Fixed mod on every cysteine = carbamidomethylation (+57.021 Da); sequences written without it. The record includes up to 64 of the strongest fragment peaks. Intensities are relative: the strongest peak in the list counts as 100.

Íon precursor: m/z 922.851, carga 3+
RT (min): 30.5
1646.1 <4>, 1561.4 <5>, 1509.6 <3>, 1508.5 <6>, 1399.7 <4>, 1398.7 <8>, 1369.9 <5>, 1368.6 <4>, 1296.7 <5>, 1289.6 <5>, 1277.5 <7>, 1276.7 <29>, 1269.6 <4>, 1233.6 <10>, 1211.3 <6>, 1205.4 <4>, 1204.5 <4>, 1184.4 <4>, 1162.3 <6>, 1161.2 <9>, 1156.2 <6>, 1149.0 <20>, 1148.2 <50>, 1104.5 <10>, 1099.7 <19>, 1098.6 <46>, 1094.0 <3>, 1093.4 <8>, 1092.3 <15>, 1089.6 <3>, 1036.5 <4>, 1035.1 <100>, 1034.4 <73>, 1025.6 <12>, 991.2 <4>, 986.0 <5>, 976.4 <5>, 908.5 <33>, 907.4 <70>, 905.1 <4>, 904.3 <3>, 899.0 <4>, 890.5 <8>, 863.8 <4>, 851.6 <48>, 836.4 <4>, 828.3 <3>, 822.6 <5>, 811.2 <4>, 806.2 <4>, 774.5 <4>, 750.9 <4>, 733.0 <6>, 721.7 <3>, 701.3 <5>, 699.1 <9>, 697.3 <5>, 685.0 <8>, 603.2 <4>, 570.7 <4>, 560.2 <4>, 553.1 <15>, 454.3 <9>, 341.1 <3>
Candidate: TISGLVKPSSGEIEYLGKPIHNVATR
P(correct): 0.99
Not ruled out: none in contention
Modifications: none
Formula: C123H204N34O38
Monoisotopic mass: 2765.5076 Da
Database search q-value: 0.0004
Ion assignments: 560.2 y5 | 697.3 y6 +H | 907.4 y8 +PI | 1092.3 y10 +GK | 1368.6 y12 +YL | 899.0 y16 2+ | 986.0 y18 2+ +SS | 1034.4 y19 2+ +P | 1098.6 y20 2+ +K | 1148.2 y21 2+ +V | 1204.5 y22 2+ +L | 1233.6 y23 2+ +G | 1276.7 y24 2+ +S | 851.6 y24 3+ | 699.1 b7 | 1269.6 b13 | 1398.7 b14 +E | 1104.5 b21 2+ | 1161.2 b22 2+ +N | 1296.7 b25 2+ +VAT | 1025.6 y19-H2O 2+ | 553.1 b6-H2O | 454.3 y8 2+ or b5-H2O | 908.5 y8 13C | 1093.4 y10 13C | 1399.7 b14 13C

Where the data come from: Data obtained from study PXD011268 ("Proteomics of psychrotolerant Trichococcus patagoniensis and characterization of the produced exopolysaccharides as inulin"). Species: Trichococcus patagoniensis. The proteins were cleaved with trypsin. Instrument used: LTQ Orbitrap. Fragmentation used: CID. Fragment tolerance: 0.5 m/z.